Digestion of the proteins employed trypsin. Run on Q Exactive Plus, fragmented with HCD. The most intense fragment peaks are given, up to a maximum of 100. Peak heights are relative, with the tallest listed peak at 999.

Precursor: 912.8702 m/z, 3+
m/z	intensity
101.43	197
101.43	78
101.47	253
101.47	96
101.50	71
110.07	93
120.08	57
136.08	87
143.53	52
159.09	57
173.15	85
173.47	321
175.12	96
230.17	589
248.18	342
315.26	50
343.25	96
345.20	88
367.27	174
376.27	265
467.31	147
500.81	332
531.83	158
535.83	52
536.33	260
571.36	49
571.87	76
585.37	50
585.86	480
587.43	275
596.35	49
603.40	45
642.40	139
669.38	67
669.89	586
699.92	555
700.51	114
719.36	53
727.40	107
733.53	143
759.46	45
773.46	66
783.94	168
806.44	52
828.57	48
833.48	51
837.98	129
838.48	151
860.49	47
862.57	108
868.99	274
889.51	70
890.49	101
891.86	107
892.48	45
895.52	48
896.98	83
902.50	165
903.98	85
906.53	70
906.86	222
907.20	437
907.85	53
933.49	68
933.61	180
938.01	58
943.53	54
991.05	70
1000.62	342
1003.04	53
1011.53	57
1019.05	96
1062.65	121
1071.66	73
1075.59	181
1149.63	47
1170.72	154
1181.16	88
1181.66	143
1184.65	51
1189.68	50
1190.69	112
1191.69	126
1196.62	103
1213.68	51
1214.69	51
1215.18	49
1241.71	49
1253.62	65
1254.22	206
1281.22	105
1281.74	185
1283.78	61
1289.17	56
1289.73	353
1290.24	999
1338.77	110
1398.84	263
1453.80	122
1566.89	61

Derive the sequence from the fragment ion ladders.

The 3+ precursor ion, m/z 912.8702, has neutral mass 2735.589 Da.

We read the y series from the C-terminus, starting from water plus a proton (19.018):
y1 376.27: +357.25 = K(+229.16)
y2 733.53: +357.26 = K(+229.16)
y3 862.57: +129.04 = E
y4 933.61: +71.04 = A
y5 1062.65: +129.04 = E
y6 1191.69: +129.04 = E
y7 1338.77: +147.08 = F
y8 1453.80: +115.03 = D
y9 1566.89: +113.09 = L/I
Remaining mass between the last y ion and MH+: 1169.71 = a stretch of undetermined residues

b series, N-terminal end first, starting from the mass of a proton (1.007):
b1 587.43: +586.42 = K(+229.16) with the terminal +229.16
b2 700.51: +113.08 = L/I
b(n) 828.57: +128.06 = a gap consistent with Q, or A + G
b(n) 1000.62: +172.05 = a gap consistent with D + G
b(n) 1071.66: +71.04 = A
b(n) 1170.72: +99.06 = V
b(n) 1398.84: +228.12 = a gap consistent with D + L/I, or E + V

From these steps alone: [TMT6plex]-K[TMT6plex]L[gap 128.06][gap 172.05]AVLDFEEAEK[TMT6plex]K[TMT6plex]. I and L are not distinguished.

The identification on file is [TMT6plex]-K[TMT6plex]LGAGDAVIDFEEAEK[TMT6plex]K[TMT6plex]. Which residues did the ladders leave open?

128.06 Da is GA, whose residues add up to 128.059.
172.05 Da is GD, whose residues add up to 172.048.
The whole peptide comes to 2735.588 Da, against 2735.589 measured.

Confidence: 0.99
Peaks accounted for:
376.27,y(1) +K[TMT6plex]
733.53,y(2) +K[TMT6plex]
367.27,y(2)(2+)
862.57,y(3) +E
933.61,y(4) +A
467.31,y(4)(2+)
1062.65,y(5) +E
531.83,y(5)(2+)
1191.69,y(6) +E
596.35,y(6)(2+)
1338.77,y(7) +F
669.89,y(7)(2+)
1453.80,y(8) +D
727.40,y(8)(2+)
1566.89,y(9) +I
783.94,y(9)(2+)
833.48,y(10)(2+) +V
868.99,y(11)(2+) +A
1019.05,y(15)(2+)
1075.59,y(16)(2+) +L
587.43,b(1) +[TMT6plex]-K[TMT6plex]
700.51,b(2) +L
828.57,b(4) +GA
1000.62,b(6) +GD
500.81,b(6)(2+)
1071.66,b(7) +A
536.33,b(7)(2+)
1170.72,b(8) +V
585.86,b(8)(2+)
642.40,b(9)(2+) +I
1398.84,b(10) +D
699.92,b(10)(2+)
773.46,b(11)(2+) +F
837.98,b(12)(2+) +E
902.50,b(13)(2+) +E
938.01,b(14)(2+) +A
1181.16,b(16)(2+) +EK[TMT6plex]
906.86,prec-18(3+)
907.20,prec-17(3+)
120.08,Imm-F
230.17,cleaved tag
838.48,b(12)(2+) M+1
1181.66,b(16)(2+) M+1